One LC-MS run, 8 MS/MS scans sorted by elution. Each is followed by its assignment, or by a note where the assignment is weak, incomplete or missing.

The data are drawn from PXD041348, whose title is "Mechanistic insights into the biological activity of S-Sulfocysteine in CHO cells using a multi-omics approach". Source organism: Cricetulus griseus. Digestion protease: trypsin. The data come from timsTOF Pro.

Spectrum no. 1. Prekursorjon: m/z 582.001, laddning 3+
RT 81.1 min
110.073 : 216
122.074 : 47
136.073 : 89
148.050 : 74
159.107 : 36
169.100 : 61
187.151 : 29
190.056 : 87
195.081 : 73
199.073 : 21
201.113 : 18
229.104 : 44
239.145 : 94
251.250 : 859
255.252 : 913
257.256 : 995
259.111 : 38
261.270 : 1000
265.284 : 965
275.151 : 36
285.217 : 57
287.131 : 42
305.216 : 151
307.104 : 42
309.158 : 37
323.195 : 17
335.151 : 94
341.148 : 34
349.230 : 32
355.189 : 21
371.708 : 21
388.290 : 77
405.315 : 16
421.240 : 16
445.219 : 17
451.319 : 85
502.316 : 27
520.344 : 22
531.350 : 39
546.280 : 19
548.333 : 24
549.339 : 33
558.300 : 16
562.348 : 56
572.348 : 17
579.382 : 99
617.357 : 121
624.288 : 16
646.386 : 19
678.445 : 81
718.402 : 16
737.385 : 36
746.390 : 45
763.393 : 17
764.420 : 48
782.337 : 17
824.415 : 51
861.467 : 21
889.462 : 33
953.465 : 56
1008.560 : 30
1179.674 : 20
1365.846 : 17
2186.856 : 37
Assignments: 451.319 (y1+ +K[+304.2071]); 579.382 (y2+ +Q); 678.445 (y3+ +V); 190.056 (b1+ +[+42.0106]-M[+15.9949]); 737.385 (b3+ +DK[+304.2071]); 824.415 (b4+ +S); 953.465 (b5+ +E); 562.348 (y2-NH3+); 889.462 (b5-CH4SO+); 305.216 (intact tag)
Leading candidate: [+42.0106]-M[+15.9949]DK[+304.2071]SELVQK[+304.2071] [90%]
Modifications: acetylation on the N-terminus, oxidation on M1, a TMTpro tag on K3 and a TMTpro tag on K9
Monoisotopic mass: 1742.9734 Da
Bonds covered: 7 of 8
Order not shown by the fragments: D2-K3

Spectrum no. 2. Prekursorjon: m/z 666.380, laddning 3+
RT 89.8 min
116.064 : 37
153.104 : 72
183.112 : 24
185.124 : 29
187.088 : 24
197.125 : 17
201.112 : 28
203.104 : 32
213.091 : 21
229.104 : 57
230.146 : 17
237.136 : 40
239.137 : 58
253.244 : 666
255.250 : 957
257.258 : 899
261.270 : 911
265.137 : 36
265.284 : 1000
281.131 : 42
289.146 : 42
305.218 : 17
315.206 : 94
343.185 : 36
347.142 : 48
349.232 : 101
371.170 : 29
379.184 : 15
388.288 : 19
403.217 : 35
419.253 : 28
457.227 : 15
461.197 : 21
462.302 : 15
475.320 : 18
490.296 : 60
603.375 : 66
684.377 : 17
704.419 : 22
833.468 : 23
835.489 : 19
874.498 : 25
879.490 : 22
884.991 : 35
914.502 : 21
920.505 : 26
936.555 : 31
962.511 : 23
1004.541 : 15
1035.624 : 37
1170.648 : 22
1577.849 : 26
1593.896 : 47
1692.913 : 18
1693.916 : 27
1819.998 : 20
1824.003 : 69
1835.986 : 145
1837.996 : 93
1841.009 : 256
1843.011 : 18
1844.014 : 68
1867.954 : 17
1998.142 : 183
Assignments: 403.217 (y3+ +PMR); 936.555 (y5+ +TK[+304.2071]); 1035.624 (y6+ +V); 419.253 (b1+ +[+304.2071]-N); 490.296 (b2+ +A); 603.375 (b3+ +L); 704.419 (b4+ +T); 833.468 (b5+ +E); 962.511 (b6+ +E); 462.302 (a2+)
Leading candidate: [+304.2071]-NALTEEVTK[+304.2071]PMR [90%]
Modifications: a TMTpro tag on the N-terminus and a TMTpro tag on K9
Monoisotopic mass: 1996.1272 Da
Bonds covered: 8 of 11
Order not shown by the fragments: T8-K9, P10-R12

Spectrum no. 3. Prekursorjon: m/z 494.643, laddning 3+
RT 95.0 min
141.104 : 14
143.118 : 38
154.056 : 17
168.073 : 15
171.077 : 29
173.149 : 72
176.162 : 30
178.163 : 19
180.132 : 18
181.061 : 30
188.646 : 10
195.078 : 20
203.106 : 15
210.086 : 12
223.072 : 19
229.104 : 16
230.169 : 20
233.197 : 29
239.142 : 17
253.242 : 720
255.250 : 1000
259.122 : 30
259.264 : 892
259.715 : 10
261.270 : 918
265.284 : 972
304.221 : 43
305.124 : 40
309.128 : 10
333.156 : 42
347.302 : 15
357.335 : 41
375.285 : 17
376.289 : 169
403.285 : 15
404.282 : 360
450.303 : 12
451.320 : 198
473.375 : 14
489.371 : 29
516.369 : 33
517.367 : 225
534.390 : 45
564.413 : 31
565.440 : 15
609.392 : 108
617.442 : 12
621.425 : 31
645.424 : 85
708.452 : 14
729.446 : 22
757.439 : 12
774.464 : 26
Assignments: 451.320 (y1+ +K[+304.2071]); 621.425 (y3+ +GL); 708.452 (y4+ +S); 404.282 (b1+ +[+304.2071]-V); 517.367 (b2+ +L); 645.424 (b3+ +Q); 774.464 (b4+ +E); 757.439 (b4-NH3+); 376.289 (a1+); 489.371 (a2+)
Leading candidate: [+304.2071]-VLQESGLK[+304.2071] [99%]
Modifications: a TMTpro tag on the N-terminus and a TMTpro tag on K8
Monoisotopic mass: 1480.9110 Da
Bonds covered: 6 of 7
Order not shown by the fragments: G6-L7

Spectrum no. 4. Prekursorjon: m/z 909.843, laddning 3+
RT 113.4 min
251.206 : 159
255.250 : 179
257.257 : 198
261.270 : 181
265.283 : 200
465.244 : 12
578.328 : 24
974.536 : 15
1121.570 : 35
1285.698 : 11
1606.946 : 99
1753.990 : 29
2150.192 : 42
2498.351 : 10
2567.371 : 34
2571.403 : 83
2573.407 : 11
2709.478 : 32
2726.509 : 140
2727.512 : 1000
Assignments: 1121.570 (y7+); 1753.990 (y10+ +SLK[+304.2071]); 2150.192 (y14+); 465.244 (b1+ +[+304.2071]-C[+57.0215]); 578.328 (b2+ +I); 974.536 (b6+); 1606.946 (b9+ +SLK[+304.2071]); 2727.512 (precursor+)
Leading candidate: [+304.2071]-C[+57.0215]IPALDSLK[+304.2071]PSNEDQK[+304.2071] [90%]
Modifications: a TMTpro tag on the N-terminus, carbamidomethylation on C1, a TMTpro tag on K9 and a TMTpro tag on K16
Monoisotopic mass: 2726.5095 Da
Bonds covered: 4 of 15
Order not shown by the fragments: P3-D6, S7-K9, P10-K16

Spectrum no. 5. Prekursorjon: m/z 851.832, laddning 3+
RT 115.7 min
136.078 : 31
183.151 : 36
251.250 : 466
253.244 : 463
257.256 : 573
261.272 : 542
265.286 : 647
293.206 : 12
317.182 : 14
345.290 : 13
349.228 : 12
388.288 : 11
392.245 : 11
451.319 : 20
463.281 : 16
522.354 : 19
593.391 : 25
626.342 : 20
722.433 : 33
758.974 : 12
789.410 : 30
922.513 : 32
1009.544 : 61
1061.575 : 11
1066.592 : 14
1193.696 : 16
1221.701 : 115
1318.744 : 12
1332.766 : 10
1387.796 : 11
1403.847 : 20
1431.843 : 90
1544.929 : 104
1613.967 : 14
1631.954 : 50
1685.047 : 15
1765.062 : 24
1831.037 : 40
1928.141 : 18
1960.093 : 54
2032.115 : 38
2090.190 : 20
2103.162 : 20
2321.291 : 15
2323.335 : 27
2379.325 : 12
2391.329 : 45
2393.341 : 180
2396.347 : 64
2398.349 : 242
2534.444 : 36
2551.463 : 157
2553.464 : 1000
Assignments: 451.319 (y1+ +K[+304.2071]); 522.354 (y2+ +A); 593.391 (y3+ +A); 722.433 (y4+ +E); 922.513 (y6+ +AE); 1009.544 (y7+ +S); 1332.766 (y10+ +PLL); 1765.062 (y11+ +K[+304.2071]); 1928.141 (y12+ +Y); 392.245 (b1+ +[+304.2071]-S); 463.281 (b2+ +A); 626.342 (b3+ +Y); 789.410 (b4+ +Y); 1221.701 (b5+ +K[+304.2071]); 1431.843 (b7+ +PL); 1544.929 (b8+ +L); 1631.954 (b9+ +S); 2032.115 (b13+); 2103.162 (b14+ +A); 1403.847 (a7+); 2553.464 (precursor+)
Leading candidate: [+304.2071]-SAYYK[+304.2071]PLLSAEEAAK[+304.2071] [90%]
Modifications: a TMTpro tag on the N-terminus, a TMTpro tag on K5 and a TMTpro tag on K15
Monoisotopic mass: 2552.4672 Da
Bonds covered: 12 of 14
Order not shown by the fragments: P6-L7, A10-E11

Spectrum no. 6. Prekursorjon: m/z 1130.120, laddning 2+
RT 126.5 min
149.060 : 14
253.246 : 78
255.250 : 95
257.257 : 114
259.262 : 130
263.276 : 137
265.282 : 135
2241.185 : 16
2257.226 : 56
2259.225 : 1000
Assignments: 2259.225 (precursor+)
Leading candidate: [+304.2071]-C[+57.0215]QLQLLDNGGLEYK[+304.2071] [60%] / something else [40%]

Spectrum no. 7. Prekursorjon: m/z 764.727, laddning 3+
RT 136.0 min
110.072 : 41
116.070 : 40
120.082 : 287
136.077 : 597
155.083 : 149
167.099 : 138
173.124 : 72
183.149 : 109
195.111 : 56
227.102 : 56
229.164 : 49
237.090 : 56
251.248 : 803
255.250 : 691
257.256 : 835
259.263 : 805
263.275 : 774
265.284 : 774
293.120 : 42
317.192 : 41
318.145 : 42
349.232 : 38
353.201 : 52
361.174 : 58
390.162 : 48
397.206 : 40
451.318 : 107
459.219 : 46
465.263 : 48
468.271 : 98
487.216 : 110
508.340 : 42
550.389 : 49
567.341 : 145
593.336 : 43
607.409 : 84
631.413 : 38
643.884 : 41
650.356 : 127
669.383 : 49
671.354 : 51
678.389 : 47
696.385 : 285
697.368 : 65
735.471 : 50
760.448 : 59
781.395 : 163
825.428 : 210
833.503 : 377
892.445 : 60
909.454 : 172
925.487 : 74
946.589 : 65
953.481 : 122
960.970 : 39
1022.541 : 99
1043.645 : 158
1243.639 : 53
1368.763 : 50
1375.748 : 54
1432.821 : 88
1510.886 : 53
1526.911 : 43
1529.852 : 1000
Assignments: 593.336 (y5+); 650.356 (y6+ +G); 781.395 (y7+ +M); 909.454 (y8+ +Q); 1022.541 (y9+ +L); 468.271 (b1+ +[+304.2071]-Y); 567.341 (b2+ +V); 696.385 (b3+ +E); 825.428 (b4+ +E); 953.481 (b5+ +Q); 925.487 (a5+); 318.145 (internal PGY); 120.082 (F immonium); 136.077 (Y immonium)
Leading candidate: [+304.2071]-YVEEQPGYLQMGFASIR [99%]
Modifications: a TMTpro tag on the N-terminus
Monoisotopic mass: 2291.1581 Da
Bonds covered: 10 of 16
Order not shown by the fragments: P6-Y8, F13-R17

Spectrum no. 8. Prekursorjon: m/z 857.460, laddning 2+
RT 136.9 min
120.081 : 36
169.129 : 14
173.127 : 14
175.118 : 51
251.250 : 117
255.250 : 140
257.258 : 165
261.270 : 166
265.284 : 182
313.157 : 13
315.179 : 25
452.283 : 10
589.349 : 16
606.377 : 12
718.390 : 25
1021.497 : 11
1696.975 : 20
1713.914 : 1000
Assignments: 175.118 (y1+ +R); 589.349 (y5+); 718.390 (y6+ +E); 1021.497 (y9+ +TSD); 452.283 (b1+ +[+304.2071]-F); 1713.914 (precursor+); 120.081 (F immonium)
Leading candidate: [+304.2071]-FQLTSDEMGLLR [90%]
Modifications: a TMTpro tag on the N-terminus
Monoisotopic mass: 1712.9092 Da
Bonds covered: 5 of 11
Protein's organism: Cricetulus griseus
Order not shown by the fragments: Q2-L3, T4-D6, M8-L11